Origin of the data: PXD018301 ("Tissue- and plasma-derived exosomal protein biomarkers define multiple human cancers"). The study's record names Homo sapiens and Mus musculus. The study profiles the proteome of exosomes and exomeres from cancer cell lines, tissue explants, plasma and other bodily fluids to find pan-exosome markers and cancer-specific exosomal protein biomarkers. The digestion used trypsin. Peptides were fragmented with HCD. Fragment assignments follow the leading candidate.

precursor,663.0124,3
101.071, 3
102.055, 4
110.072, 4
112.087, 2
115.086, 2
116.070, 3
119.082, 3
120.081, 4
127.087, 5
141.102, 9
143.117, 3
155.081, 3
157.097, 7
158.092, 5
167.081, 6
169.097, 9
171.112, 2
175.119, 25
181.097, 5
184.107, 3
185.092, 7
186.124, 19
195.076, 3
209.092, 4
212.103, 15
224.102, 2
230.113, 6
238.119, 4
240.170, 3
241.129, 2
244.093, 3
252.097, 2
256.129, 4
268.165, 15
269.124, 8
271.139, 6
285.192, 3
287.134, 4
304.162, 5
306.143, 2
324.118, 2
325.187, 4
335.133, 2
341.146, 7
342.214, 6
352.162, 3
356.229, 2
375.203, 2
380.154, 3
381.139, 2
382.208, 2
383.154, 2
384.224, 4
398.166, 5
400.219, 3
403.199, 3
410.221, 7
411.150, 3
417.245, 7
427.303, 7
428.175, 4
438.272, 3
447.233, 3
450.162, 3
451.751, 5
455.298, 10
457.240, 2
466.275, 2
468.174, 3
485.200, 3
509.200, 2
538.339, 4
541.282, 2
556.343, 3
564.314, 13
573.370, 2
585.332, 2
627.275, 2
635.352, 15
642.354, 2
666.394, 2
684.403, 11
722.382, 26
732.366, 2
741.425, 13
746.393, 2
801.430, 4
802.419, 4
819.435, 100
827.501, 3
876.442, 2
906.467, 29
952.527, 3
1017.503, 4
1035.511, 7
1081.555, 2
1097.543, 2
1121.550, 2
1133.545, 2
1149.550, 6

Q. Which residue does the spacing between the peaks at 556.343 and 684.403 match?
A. The observed gap, 128.060, agrees with the residue mass of glutamine (Q), 128.059.

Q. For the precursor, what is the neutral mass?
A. 1986.015 Da; that is (m/z − 1.00728) times 3.

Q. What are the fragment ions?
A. 101.071 [immonium Q], 102.055 [immonium E], 112.087 [immonium R-NH3], 120.081 [immonium F], 127.087 [internal-GP-CO], 143.117 [internal-GI-CO], 155.081 [internal-GP], 157.097 [b1], 158.092 [y1-NH3], 167.081 [internal-SP-H2O], 171.112 [internal-GI], 175.119 [y1], 184.107 [internal-PN-CO], 185.092 [internal-SP], 186.124 [internal-KG], 212.103 [internal-PN], 230.113 [internal-TQ], 238.119 [internal-PSA-H2O], 244.093 [internal-NE], 256.129 [internal-PSA], 268.165 [b2-NH3], 269.124 [internal-GPN], 285.192 [b2], 287.134 [y2-NH3], 304.162 [y2], 306.143 [internal-SAF], 325.187 [b3-NH3], 341.146 [internal-PNE], 342.214 [b3], 398.166 [internal-GPNE], 400.219 [y3-NH3], 403.199 [internal-PSAF], 410.221 [y7^2], 417.245 [y3], 427.303 [a4], 428.175 [internal-PNES], 438.272 [b4-NH3], 455.298 [b4], 538.339 [b5-H2O], 541.282 [b10^2], 556.343 [b5], 564.314 [y4], 635.352 [y5], 666.394 [b6-H2O], 684.403 [b6], 722.382 [y6], 741.425 [b7], 801.430 [y7-H2O], 819.435 [y7], 906.467 [y8], 952.527 [b9], 1017.503 [y9-H2O], 1035.511 [y9], 1081.555 [b10], 1149.550 [y10]

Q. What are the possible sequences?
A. [+57.0215]-VKGITQGPNESPSAFLER
Assignment confidence: fairly confident, 90%

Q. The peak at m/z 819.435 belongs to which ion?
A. mz=819.435; ion=y7; description=the last 7 residues (PSAFLER), charge 1+

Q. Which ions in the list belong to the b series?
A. b1, b2, b3, b4, b5, b6, b7, b9 and b10.

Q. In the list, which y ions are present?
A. y1, y2, y3, y4, y5, y6, y7, y8, y9 and y10.

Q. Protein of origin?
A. Gag-Pol polyprotein (gag-pro-pol, G4V4Z1, Mus musculus), residues 352 to 369 (other genes whose proteins hold it: 10).